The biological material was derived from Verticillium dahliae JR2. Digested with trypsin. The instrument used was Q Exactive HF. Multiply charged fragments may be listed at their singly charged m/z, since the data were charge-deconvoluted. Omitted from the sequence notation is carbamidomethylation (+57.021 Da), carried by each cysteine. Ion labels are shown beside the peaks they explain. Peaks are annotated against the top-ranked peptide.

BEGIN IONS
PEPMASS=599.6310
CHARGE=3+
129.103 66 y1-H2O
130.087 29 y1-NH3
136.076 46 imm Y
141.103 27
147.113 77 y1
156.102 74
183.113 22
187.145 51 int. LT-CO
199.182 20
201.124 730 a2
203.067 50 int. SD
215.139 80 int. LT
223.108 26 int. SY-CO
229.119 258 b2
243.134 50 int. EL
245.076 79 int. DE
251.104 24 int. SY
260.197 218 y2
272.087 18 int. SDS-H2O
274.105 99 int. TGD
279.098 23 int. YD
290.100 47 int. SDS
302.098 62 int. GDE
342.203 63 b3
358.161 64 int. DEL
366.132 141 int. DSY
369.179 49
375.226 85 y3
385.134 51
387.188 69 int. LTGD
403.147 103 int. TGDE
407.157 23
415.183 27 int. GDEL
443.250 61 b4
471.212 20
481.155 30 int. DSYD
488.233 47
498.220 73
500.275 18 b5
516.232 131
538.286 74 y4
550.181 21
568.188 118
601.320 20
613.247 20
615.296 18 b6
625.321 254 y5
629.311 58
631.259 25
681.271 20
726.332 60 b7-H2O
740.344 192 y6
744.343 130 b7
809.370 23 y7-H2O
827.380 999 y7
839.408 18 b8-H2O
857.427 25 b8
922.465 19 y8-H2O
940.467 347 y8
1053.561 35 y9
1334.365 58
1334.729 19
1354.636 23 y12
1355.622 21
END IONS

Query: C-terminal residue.
Lysine, written K.

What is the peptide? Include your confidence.
DILTGDELISDSYDLK [99%]

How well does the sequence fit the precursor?
The error is -0.9 ppm, given a calculated m/z of 599.6315.

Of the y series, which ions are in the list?
y1, y2, y3, y4, y5, y6, y7, y8, y9 and y12.

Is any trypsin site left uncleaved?
Zero.

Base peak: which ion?
m/z: 827.380 | Ion: y7 | Description: the last 7 residues (SDSYDLK), charge 1+